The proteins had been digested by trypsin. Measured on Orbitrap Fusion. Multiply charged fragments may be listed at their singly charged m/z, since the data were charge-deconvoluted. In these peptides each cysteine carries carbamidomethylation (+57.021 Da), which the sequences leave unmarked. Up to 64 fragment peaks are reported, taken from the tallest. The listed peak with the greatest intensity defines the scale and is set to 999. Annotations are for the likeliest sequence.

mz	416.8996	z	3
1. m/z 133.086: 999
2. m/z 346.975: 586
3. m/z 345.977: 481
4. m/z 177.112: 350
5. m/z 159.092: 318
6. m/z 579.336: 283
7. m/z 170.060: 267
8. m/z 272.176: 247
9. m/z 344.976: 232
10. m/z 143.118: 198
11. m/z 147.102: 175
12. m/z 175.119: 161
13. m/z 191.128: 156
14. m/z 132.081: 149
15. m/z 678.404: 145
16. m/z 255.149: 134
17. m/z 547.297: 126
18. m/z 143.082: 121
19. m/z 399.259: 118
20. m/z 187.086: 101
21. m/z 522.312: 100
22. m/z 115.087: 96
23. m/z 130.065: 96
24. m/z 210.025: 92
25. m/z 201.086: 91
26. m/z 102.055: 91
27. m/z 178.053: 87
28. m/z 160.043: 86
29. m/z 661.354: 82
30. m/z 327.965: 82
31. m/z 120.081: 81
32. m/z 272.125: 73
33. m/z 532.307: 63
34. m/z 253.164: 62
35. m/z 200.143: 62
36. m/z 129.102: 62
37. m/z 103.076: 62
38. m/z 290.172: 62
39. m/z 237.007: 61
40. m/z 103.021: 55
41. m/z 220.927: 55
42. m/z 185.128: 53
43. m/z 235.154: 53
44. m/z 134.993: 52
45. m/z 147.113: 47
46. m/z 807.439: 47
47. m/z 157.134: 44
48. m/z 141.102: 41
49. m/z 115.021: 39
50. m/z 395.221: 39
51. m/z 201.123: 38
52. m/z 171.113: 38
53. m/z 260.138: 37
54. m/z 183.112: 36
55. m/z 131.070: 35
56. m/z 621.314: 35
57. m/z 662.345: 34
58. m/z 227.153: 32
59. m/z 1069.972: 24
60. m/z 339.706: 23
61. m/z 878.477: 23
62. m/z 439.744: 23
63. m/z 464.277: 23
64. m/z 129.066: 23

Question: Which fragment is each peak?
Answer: y1+ +R at 175.119, y4+ +PHL at 522.312, y5+ +G at 579.336, y5++ at 290.172, y6+ +V at 678.404, y6++ at 339.706, y7+ +E at 807.439, y8+ +A at 878.477, y8++ at 439.744, y7-H2O++ at 395.221, a2+ at 272.176, immonium E at 102.055, immonium W at 159.092

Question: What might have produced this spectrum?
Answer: WIAAEVGPHLR
Assignment confidence: very high